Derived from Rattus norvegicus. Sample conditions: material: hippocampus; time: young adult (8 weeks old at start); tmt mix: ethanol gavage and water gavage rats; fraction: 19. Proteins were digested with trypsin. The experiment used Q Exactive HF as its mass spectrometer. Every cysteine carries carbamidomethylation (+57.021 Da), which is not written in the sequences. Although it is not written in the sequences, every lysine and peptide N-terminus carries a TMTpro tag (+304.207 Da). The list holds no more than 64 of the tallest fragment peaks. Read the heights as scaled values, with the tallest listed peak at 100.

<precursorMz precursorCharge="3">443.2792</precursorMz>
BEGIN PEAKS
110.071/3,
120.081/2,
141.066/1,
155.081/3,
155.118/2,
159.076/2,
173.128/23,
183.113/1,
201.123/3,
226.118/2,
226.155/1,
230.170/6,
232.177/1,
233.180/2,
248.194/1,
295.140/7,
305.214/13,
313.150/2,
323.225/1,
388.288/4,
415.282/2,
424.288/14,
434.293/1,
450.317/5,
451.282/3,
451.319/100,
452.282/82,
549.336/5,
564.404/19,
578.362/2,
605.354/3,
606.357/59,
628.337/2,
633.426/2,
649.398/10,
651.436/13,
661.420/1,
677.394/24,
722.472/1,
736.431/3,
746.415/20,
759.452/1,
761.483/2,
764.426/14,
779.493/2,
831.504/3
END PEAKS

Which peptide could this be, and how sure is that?
FPGASLK, probability 99%

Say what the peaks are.
120.081 [imm(F)]; 141.066 [internal-AS-H2O]; 155.081 [internal-PG]; 159.076 [internal-AS]; 173.128 [internal-SL-CO]; 183.113 [internal-SL-H2O]; 201.123 [internal-SL]; 226.118 [internal-PGA]; 305.214 [intact tag]; 313.150 [internal-PGAS]; 424.288 [a1]; 434.293 [y1-NH3]; 451.319 [y1]; 452.282 [b1]; 549.336 [b2]; 564.404 [y2]; 578.362 [a3]; 606.357 [b3]; 633.426 [y3-H2O]; 649.398 [a4]; 651.436 [y3]; 677.394 [b4]; 722.472 [y4]; 736.431 [a5]; 746.415 [b5-H2O]; 761.483 [y5-H2O]; 764.426 [b5]; 779.493 [y5]

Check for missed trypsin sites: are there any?
Missed cleavages: none.

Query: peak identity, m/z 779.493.
What appears at m/z 779.493 is y5, namely the last 5 residues (GASLK), charge 1+.

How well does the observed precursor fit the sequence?
That is an error of +0.1 ppm, since the calculated m/z is 443.2792.